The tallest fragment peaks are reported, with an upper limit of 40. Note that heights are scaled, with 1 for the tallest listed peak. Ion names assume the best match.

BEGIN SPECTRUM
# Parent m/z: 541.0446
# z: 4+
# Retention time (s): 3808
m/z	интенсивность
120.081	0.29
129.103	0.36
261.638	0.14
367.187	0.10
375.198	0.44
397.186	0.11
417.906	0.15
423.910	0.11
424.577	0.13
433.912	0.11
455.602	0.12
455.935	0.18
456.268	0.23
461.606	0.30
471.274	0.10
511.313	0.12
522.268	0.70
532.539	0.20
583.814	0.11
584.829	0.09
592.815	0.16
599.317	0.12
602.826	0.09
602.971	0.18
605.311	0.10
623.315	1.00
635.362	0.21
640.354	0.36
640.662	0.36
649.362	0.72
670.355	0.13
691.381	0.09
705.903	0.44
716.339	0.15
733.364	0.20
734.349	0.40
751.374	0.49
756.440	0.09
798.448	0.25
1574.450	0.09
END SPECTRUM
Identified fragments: 120.081 (imm F), 261.638 (y4 2+), 367.187 (y6-H2O 2+), 375.198 (y3), 397.186 (b3-H2O), 522.268 (y4), 583.814 (b10-H2O 2+), 592.815 (b10 2+), 599.317 (b5), 605.311 (y5-H2O), 623.315 (y5), 640.354 (b11-H2O 2+), 649.362 (b11 2+), 670.355 (b6), 705.903 (b12 2+), 733.364 (y6-H2O), 734.349 (y6-NH3), 751.374 (y6), 798.448 (b7)
Putative IDs:
- EERIAAKKEELLQTFARE | 99%
Molecular formula: C94H157N27O31
Cleavages seen: 9 of 17
Observed mass: 2160.149 Da
Residues whose order the peaks leave open: E1-A5, K8-E10, A16-E18

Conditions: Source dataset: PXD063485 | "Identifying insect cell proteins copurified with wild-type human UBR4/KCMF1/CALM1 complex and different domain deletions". Sample organism: Trichoplusia ni. Sample conditions: strain: High Five cells; material: purified recombinant human UBR4/KCMF1/CALM1 complex with copurified insect proteins; extract: HisTrap affinity and size-exclusion purification. Protease for the digest: Asp-N. Acquisition: HCD on Orbitrap Exploris 480.